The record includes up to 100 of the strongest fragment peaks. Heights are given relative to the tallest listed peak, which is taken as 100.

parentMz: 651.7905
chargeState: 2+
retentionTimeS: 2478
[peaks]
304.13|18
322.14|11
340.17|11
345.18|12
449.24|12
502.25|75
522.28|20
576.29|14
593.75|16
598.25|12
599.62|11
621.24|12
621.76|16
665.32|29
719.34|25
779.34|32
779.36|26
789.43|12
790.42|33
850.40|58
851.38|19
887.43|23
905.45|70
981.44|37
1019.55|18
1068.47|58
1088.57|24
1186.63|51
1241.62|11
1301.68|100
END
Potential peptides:
#1 AYSMANYPEEK [confident]
Error: +5.1 ppm
Matched intensity: 37%
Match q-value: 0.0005
Neutral mass: 1301.566 Da
Stretches of unproven order: A1-Y2, P8-K11
Assigned peaks: b3-18 at 304.13, b3 at 322.14, y4 at 502.25, b6-17 at 621.24, y5 at 665.32, y6 at 779.36, y7 at 850.40, y8 at 981.44, y9 at 1068.47

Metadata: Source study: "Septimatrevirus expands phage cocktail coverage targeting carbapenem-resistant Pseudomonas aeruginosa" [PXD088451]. Septimatrevirus and Pbunavirus phages were isolated and characterized for host range against carbapenem-resistant Pseudomonas aeruginosa, cytotoxicity and cocktail stability. Proteomics was used to characterize a purified phage preparation (virion proteins); a single run is deposited. Protease used: trypsin. MS instrument: timsTOF HT.